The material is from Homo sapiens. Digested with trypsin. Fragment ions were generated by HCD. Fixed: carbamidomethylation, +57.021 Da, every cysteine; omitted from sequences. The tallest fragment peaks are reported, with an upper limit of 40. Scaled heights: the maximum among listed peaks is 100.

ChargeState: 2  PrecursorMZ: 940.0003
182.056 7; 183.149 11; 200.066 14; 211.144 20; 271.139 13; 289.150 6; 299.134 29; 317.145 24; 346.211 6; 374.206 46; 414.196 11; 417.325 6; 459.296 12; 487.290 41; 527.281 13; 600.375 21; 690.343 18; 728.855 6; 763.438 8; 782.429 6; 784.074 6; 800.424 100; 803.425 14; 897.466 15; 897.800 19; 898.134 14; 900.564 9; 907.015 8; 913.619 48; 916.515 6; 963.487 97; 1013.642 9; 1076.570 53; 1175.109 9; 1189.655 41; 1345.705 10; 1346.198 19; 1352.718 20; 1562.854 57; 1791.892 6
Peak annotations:
800.42  y7
963.49  y8
1076.57  y9
1189.66  y10
1352.72  y11
1562.85  y13
317.15  b3
414.20  b4
527.28  b5
690.34  b6
803.43  b7
916.52  b8
200.07  b2-H2O
299.13  b3-H2O
289.15  a3
183.15  int. PL-CO
211.14  int. PL
374.21  int. PLY
487.29  int. PLYL
600.38  int. PLYLI
763.44  int. PLYLIY
Candidate: [Carbamyl]-SSVPLYLIYPSVENVR
Est. probability: 0.90
Mods: carbamylation on the N-terminus
Molecular formula: C86H135N21O26
Calculated mass: 1877.9887 Da
Taxon: Homo sapiens
Order not fixed by the main ion series: S1-V3, P10-R16